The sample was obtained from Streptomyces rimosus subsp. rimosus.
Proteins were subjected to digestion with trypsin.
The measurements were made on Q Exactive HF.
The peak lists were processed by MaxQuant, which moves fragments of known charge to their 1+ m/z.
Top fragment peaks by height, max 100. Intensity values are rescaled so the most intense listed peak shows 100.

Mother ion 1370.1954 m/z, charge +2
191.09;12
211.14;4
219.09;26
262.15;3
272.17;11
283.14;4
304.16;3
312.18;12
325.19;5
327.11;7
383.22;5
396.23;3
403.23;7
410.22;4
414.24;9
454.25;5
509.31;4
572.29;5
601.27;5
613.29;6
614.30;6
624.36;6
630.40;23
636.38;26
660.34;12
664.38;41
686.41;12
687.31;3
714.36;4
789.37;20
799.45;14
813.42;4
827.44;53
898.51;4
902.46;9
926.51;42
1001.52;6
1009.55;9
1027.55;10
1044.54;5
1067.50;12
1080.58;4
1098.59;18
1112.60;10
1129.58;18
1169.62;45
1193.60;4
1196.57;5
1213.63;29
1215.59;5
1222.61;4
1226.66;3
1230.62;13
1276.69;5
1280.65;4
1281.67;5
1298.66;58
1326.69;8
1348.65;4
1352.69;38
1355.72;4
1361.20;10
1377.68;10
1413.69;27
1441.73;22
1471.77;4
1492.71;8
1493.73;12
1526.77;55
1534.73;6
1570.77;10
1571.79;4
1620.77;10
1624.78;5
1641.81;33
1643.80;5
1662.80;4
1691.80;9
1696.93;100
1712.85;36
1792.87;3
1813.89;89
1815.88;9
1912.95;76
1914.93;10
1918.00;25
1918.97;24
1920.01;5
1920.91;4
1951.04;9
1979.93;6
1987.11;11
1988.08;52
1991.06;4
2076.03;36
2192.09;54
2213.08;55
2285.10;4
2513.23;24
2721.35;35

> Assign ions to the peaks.
211.14 [internal PI]; 304.16 [y2]; 403.23 [y3]; 509.31 [b6-H2O]; 636.38 [a7]; 660.34 [y5]; 664.38 [b7]; 789.37 [y6]; 799.45 [a8]; 827.44 [b8]; 902.46 [y7]; 926.51 [b9]; 1009.55 [b10-H2O]; 1027.55 [b10]; 1080.58 [b11-H2O]; 1098.59 [b11]; 1112.60 [y9]; 1169.62 [y10]; 1213.63 [b12]; 1280.65 [y11-H2O]; 1298.66 [y11]; 1326.69 [b13]; 1361.20 [precursor-H2O^2]; 1413.69 [y12]; 1441.73 [b14]; 1526.77 [y13]; 1570.77 [b15]; 1624.78 [y14-NH3]; 1641.81 [y14]; 1712.85 [y15]; 1813.89 [y16]; 1912.95 [y17]; 1951.04 [b19]; 2076.03 [y18]; 2213.08 [y19]; 2513.23 [y23]

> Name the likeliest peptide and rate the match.
LIGATAHYVTADLDEGPIIEQEVER 99%